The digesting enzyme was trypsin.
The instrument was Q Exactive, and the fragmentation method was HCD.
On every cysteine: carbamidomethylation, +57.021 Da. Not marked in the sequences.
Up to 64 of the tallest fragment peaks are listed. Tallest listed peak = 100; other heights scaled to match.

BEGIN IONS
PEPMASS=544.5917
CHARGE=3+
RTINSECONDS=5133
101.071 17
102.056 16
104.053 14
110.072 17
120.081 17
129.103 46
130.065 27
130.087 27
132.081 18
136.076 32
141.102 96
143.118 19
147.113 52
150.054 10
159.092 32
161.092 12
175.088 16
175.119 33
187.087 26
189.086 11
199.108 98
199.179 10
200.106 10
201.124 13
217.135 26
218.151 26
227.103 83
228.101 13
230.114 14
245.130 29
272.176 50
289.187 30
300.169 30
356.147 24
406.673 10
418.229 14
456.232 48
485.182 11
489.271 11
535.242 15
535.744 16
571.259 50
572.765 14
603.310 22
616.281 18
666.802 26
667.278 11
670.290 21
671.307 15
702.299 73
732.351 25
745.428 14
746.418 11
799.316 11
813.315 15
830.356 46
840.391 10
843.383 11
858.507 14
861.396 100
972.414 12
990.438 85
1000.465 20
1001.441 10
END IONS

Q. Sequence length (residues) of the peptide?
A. 15 residues.

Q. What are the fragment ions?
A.
175.12: y(1)
200.11: y(3)^2+
456.23: y(4)
571.26: y(5)
702.30: y(6)
830.36: y(7)
1000.47: y(9)
572.77: y(11)^2+
616.28: y(12)^2+
666.80: y(13)^2+
300.17: b(2)
406.67: y(7)-H2O^2+
535.24: y(10)-H2O^2+
535.74: y(10)-NH3^2+
272.18: a(2)
101.07: imm(Q)
104.05: imm(M)
110.07: imm(H)
159.09: imm(W)

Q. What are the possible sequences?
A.
1. LWTSGSGLQMN(deam)GSHR (confident, 99%)